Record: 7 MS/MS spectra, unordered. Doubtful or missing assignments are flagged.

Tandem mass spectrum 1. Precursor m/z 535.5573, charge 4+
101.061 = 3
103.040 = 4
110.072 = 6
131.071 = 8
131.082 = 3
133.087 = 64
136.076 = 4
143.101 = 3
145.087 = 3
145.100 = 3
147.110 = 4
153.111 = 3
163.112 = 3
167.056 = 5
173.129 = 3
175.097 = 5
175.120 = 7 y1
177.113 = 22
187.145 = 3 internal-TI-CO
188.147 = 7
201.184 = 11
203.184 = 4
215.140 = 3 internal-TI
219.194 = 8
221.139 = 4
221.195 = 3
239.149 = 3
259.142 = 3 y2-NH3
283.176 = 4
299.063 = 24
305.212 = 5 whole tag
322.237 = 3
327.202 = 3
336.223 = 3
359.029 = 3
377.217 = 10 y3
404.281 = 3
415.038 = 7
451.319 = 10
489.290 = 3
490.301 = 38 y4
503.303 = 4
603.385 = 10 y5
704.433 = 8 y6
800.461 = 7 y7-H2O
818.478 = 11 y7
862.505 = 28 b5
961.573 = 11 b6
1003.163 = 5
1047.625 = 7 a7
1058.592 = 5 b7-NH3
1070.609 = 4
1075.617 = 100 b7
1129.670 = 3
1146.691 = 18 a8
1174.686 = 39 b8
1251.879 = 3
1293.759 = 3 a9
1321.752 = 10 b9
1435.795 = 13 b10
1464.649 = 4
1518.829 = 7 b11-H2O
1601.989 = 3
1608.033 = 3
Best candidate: RK[+304.2054]GTDVNVFNTILTTR, 99%
Formula: C86[13C]7H159N28[15N]O28
Protein match: Annexin A1 (ANXA1, P04083)

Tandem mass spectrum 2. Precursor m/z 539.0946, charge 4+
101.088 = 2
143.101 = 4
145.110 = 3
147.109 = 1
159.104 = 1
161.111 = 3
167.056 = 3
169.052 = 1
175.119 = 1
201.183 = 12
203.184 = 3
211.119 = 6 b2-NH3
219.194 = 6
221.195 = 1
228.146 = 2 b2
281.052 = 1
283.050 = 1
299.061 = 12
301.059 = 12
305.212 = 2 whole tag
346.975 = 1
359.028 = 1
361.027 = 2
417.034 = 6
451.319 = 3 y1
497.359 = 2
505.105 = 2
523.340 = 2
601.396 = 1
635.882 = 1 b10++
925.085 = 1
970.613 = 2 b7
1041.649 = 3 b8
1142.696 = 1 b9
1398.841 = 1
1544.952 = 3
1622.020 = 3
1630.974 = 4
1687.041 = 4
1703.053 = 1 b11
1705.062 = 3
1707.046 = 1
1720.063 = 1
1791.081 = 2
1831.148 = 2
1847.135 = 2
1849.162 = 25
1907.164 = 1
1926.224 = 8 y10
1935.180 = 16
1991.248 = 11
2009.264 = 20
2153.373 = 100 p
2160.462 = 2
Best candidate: ARPAK[+304.2054]AAATQK[+304.2054]K[+304.2054], 85%
Formula: C74[13C]21H169N28[15N]3O24
Protein match: Fibrinogen beta chain (FGB, P02675)

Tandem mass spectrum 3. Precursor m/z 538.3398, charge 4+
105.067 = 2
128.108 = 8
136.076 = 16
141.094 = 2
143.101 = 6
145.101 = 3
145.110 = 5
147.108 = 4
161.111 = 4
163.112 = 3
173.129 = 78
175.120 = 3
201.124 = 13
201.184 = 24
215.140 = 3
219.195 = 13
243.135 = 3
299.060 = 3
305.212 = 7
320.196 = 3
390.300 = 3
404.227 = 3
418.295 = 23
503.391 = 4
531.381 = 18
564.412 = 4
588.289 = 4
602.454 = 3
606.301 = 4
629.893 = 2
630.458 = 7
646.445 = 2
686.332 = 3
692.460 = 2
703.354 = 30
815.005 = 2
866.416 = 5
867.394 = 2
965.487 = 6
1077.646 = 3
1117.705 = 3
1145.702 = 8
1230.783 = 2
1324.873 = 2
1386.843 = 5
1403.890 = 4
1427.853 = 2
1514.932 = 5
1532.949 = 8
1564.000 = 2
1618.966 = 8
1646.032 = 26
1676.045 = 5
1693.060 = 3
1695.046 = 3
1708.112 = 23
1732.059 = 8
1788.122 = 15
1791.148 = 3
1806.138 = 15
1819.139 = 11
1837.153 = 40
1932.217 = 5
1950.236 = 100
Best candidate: no confident match

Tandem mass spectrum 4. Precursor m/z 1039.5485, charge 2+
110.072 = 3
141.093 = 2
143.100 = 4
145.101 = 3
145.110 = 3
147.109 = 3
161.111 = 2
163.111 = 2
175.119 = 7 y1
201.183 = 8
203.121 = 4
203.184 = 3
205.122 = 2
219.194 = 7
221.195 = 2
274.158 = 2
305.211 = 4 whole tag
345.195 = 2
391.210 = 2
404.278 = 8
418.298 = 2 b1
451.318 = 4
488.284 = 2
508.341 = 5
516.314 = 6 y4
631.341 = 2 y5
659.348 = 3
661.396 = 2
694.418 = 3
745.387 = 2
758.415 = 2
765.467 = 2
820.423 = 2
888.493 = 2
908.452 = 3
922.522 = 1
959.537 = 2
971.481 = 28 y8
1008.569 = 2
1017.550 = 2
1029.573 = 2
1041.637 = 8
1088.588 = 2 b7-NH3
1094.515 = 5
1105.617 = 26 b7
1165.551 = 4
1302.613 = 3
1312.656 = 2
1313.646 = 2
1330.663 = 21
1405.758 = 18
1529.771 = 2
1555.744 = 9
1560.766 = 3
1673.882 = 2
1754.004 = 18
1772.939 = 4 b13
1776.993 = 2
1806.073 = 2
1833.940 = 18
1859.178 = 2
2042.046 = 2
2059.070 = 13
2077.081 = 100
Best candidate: [+304.2054]-IIRSSEDPNEDIVER via the M+2 peak, 99%
Formula: C80[13C]7H146N25[15N]O32
Protein match: Immunoglobulin J chain (JCHAIN, P01591)

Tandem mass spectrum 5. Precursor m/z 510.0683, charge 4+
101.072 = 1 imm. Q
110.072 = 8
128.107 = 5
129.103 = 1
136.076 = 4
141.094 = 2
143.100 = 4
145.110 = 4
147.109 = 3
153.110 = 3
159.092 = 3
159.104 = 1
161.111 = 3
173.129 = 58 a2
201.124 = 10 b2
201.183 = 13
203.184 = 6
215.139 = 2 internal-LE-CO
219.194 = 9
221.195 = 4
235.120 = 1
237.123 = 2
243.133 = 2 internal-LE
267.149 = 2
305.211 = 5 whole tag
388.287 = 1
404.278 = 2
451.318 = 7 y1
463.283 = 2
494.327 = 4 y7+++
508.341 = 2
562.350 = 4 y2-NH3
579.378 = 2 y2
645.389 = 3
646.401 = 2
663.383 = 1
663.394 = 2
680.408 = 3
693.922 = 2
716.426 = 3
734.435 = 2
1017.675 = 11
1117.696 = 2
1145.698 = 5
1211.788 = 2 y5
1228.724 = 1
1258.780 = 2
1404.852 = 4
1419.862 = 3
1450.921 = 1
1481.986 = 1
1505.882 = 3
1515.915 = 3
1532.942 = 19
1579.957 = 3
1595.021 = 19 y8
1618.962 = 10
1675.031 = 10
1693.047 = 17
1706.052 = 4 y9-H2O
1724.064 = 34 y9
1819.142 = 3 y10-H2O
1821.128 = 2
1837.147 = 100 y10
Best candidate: SILENLRSK[+304.2054]IQK[+304.2054], 99%
Formula: C76[13C]14H161N25[15N]2O25
Protein match: Fibrinogen beta chain (FGB, P02675)

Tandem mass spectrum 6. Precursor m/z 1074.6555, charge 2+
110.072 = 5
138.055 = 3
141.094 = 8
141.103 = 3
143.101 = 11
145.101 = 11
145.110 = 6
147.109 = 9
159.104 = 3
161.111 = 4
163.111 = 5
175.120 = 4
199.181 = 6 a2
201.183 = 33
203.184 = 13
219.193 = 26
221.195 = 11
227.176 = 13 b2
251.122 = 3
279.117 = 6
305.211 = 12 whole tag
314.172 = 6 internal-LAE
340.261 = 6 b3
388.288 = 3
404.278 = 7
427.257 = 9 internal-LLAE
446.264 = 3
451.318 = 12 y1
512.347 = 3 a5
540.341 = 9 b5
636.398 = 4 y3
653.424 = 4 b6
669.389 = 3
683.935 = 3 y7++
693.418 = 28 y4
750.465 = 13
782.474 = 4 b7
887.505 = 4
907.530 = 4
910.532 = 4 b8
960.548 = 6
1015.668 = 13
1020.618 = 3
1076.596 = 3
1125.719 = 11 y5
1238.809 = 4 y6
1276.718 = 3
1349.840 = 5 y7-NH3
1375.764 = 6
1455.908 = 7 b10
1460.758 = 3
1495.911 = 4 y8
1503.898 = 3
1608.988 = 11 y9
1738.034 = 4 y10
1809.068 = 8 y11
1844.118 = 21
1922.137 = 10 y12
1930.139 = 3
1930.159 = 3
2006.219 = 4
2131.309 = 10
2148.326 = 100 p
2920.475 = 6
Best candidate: ILLAELEQLK[+304.2054]GQGK[+304.2054], 99%
Formula: C83[13C]14H170N24[15N]2O27
Protein match: Vimentin (VIM, P08670)

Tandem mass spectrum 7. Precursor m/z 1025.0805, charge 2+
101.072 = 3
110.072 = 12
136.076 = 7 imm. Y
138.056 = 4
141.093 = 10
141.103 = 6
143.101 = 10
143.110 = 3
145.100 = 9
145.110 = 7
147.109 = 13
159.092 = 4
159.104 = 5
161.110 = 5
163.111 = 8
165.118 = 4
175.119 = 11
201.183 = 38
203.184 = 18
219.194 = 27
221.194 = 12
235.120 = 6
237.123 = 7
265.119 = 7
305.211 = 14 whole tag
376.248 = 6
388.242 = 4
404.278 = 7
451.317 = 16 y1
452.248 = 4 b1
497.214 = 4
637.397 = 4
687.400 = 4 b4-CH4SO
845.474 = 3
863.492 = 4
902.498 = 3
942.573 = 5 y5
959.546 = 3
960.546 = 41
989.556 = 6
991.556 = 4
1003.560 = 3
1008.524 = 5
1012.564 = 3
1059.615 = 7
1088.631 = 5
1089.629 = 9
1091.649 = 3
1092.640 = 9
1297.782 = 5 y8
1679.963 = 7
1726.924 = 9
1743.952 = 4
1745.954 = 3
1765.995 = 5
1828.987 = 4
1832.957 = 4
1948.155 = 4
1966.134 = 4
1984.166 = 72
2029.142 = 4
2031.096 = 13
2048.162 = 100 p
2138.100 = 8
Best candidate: [+304.2054]-M[+15.9949]ALDIEIATYRK[+304.2054] via the M+1 peak, 40%

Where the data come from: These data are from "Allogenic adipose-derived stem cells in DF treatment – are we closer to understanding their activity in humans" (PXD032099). The biological source of the sample is Homo sapiens. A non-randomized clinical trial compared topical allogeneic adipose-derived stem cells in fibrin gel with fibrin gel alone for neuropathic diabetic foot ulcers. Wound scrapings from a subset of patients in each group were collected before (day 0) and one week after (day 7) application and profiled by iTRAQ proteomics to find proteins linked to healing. Proteolytic enzyme: trypsin. The measurements were made on Q Exactive. The peak lists were processed by MaxQuant, which moves fragments of known charge to their 1+ m/z.